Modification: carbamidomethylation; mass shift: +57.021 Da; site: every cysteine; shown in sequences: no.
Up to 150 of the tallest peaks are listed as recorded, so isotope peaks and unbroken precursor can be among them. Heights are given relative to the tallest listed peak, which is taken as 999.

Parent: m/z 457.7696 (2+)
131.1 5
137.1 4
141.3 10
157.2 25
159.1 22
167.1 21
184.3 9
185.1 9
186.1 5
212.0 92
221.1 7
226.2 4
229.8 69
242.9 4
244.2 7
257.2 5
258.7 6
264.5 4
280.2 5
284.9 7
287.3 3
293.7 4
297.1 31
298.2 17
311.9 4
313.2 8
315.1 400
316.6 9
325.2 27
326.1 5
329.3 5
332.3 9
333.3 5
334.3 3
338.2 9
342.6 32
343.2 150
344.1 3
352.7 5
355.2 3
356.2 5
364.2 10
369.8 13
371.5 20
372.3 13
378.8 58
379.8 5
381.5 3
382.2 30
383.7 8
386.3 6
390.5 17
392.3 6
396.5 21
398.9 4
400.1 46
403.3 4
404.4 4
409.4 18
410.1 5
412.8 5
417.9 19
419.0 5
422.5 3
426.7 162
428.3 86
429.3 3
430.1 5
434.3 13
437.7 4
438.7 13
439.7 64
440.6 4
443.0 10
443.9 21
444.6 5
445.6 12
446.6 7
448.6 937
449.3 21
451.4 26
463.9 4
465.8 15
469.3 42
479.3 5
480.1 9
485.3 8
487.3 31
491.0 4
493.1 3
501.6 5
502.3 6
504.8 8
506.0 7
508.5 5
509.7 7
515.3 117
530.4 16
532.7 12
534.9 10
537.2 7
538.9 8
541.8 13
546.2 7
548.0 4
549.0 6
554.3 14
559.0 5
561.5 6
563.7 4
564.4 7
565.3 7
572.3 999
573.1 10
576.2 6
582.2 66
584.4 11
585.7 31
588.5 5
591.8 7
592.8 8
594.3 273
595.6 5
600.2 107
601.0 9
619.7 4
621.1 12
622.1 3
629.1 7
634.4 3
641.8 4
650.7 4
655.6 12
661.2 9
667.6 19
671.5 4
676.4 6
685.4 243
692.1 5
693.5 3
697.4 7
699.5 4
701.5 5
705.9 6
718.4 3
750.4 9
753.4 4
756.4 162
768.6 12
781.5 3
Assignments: 159.1 is b(2); 212.0 is b(3)-18; 297.1 is y(3)-18; 315.1 is y(3); 325.2 is b(4)-18; 343.2 is b(4); 378.8 is y(8)^2; 382.2 is b(5)-18; 400.1 is b(5); 428.3 is y(4); 429.3 is y(4) isotope; 448.6 is p-18^2; 469.3 is b(6)-18; 487.3 is b(6); 515.3 is y(5); 572.3 is y(6); 573.1 is y(6) isotope; 582.2 is b(7)-18; 600.2 is b(7); 601.0 is b(7) isotope; 685.4 is y(7); 756.4 is y(8)
Candidate peptides:
#1 GTAIGSLPAK [almost certain, 99%]
Modifications: none; Formula: C40H71N11O13; Calculated mass: 913.5233 Da; Precursor mass error: +1.5 ppm; Backbone bonds with an ion: 6 of 9; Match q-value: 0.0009; Source protein: FAD:protein FMN transferase (apbE1, F9UMN9)

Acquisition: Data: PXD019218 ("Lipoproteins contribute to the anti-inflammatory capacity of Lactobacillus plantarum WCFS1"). Species of origin: Lactiplantibacillus plantarum WCFS1. Peptides were generated by digestion with trypsin. The instrument was LTQ Orbitrap, and the fragmentation method was CID. Fragment m/z values are accurate only to about 0.5.